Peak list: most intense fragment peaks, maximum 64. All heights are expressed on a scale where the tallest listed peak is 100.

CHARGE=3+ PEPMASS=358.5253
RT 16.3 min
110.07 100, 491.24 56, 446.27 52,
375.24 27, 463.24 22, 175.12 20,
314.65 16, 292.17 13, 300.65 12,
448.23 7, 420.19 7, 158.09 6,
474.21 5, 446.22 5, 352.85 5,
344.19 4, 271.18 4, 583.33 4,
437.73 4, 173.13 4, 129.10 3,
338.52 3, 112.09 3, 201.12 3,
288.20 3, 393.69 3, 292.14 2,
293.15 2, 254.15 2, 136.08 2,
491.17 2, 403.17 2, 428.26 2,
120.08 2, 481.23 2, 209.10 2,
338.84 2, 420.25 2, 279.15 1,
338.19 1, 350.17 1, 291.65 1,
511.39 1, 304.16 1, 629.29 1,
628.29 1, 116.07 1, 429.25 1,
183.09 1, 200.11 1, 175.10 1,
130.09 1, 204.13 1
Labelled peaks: y1 (175.12), y2 (288.20), y3 (375.24), y4 (446.27), y5 (583.33), y5^2 (292.17), y8^2 (437.73), b1 (200.11), b4 (491.24), b5^2 (314.65), b6^2 (350.17), b7^2 (393.69), y1-NH3 (158.09), y2-NH3 (271.18), y4-H2O (428.26), b3-NH3 (403.17), b4-NH3 (474.21), a4 (463.24), prec-NH3^3 (352.85), int(SL-CO) (173.13), int(SL) (201.12), int(AH) (209.10), immonium H (110.07), immonium R-NH3 (112.09), immonium Y (136.08)
Peptide: [Carbamyl]-RYGAHASLR 0.90
Modified residues: carbamylation on the N-terminus; Formula: C45H72N18O13; Theoretical neutral mass: 1072.5526 Da; Explained intensity: 83%; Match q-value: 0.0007; Protein match: Olfactomedin-like protein 3 (OLFML3, Q9NRN5); Residues: 368-376; Species: Homo sapiens; Neutral mass: 1072.554 Da; Residues the ladder does not order: Y2-A4

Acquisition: The sample was prepared from Homo sapiens. Snap-frozen tissue washed in PBS, lysed in 8 M urea with sonication, trypsin digested, C18 cleanup; 1 µg peptides on nano-LC Q Exactive, 240 min gradient, label-free DDA. The enzyme used for digestion was trypsin. Fragmentation: HCD; instrument: Q Exactive.